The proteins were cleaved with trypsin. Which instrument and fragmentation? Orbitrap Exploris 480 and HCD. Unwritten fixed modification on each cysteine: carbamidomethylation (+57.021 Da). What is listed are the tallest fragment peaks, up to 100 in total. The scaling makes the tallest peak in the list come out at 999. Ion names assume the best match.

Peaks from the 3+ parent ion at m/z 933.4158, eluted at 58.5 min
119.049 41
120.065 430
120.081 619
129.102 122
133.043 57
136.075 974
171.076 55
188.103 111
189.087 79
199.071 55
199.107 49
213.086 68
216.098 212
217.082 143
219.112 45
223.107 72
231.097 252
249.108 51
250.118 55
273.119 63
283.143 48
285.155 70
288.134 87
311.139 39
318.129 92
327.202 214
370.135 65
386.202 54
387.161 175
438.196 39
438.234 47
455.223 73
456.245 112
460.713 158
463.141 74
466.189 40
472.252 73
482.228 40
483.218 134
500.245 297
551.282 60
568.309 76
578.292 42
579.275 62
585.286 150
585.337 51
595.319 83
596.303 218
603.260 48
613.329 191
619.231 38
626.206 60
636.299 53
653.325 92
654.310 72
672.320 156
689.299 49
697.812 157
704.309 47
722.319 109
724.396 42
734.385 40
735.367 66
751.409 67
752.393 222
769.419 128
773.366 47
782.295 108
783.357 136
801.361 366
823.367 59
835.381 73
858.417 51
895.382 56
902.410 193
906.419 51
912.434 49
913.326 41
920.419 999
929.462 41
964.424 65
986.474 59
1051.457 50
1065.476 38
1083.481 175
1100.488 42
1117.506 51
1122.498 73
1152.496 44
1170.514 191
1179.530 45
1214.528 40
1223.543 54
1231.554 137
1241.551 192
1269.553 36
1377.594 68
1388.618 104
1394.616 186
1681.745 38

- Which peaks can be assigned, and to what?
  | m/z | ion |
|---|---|
| 120.07 | y1 |
| 249.11 | y2 |
| 722.32 | y6 |
| 823.37 | y7 |
| 920.42 | y8 |
| 460.71 | y8++ |
| 1083.48 | y9 |
| 1170.51 | y10 |
| 1241.55 | y11 |
| 1388.62 | y12 |
| 216.10 | b2 |
| 273.12 | b3 |
| 387.16 | b4 |
| 500.25 | b5 |
| 613.33 | b6 |
| 769.42 | b8 |
| 986.47 | b10 |
| 231.10 | y2-H2O |
| 318.13 | y3-H2O |
| 704.31 | y6-H2O |
| 902.41 | y8-H2O |
| 1065.48 | y9-H2O |
| 1152.50 | y10-H2O |
| 1223.54 | y11-H2O |
| 199.07 | b2-NH3 |
| 370.14 | b4-NH3 |
| 483.22 | b5-NH3 |
| 595.32 | b6-H2O |
| 596.30 | b6-NH3 |
| 653.33 | b7-NH3 |
| 751.41 | b8-H2O |
| 752.39 | b8-NH3 |
| 188.10 | a2 |
| 472.25 | a5 |
| 585.34 | a6 |
| 189.09 | int. ES-CO |
| 199.11 | int. PT |
| 217.08 | int. ES |
| 219.11 | int. FA |
| 283.14 | int. YF-CO |
| 285.16 | int. GNL |
| 311.14 | int. YF |
| 327.20 | int. PTK |
| 386.20 | int. TGNL |
| 456.25 | int. PTKE |
| 585.29 | int. PTKEE |
| 672.32 | int. PTKEES |
| 120.08 | imm F |
| 133.04 | imm C(cam) |
| 136.08 | imm Y |

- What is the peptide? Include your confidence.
  NTGNLLGVCGM[+15.9949]NYFASYPTKEESET (prob. 99%)

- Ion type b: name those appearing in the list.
  b2, b3, b4, b5, b6, b8 and b10.